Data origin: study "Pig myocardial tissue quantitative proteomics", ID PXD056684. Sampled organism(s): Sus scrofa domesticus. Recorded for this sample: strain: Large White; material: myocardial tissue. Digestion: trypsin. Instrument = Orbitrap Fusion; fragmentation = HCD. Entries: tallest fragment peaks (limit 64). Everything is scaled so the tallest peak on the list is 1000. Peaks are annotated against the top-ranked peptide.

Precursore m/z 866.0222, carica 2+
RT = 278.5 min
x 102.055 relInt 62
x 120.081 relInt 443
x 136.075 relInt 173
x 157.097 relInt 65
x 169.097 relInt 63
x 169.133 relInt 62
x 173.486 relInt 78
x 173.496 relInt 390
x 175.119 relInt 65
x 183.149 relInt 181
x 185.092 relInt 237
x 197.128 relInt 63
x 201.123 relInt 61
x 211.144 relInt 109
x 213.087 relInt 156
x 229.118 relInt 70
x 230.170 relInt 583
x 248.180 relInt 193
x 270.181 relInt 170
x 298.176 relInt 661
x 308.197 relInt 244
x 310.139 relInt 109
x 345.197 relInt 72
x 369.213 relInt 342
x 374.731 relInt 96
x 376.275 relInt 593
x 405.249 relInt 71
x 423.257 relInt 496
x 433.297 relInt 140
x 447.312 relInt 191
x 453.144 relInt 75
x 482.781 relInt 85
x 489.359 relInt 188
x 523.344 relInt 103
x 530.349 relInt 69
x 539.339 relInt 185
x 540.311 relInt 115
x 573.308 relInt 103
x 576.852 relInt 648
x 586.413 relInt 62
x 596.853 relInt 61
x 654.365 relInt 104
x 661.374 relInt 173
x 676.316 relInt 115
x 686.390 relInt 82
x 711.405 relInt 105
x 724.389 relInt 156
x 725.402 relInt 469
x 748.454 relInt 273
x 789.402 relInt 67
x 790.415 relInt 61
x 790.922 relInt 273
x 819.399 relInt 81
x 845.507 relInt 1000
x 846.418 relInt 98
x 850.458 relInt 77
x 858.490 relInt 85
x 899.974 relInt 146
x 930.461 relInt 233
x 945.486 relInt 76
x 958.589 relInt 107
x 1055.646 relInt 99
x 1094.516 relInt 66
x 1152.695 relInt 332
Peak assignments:
- imm. F, 120.08
- a2, 157.10
- int(AP), 169.10
- int(PL-CO), 183.15
- b2, 185.09
- int(PL), 211.14
- tag ion, 230.17
- a3, 270.18
- b3, 298.18
- int(PLP), 308.20
- b4, 369.21
- y1, 376.28
- int(PLPP), 405.25
- y2, 523.34
- y8 2+, 576.85
- y4, 748.45
- y5, 845.51
- y6, 958.59
- y7, 1055.65
- y8, 1152.70
Shortlist:
#1 [+42.0106]-AALAPLPPLPPQFK[+229.1629], almost certain, 99%
Precursor error: -2.0 ppm
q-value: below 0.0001
Measured neutral mass: 1730.030 Da
Residues whose order the peaks leave open: A1-A2, P5-L6, P11-Q12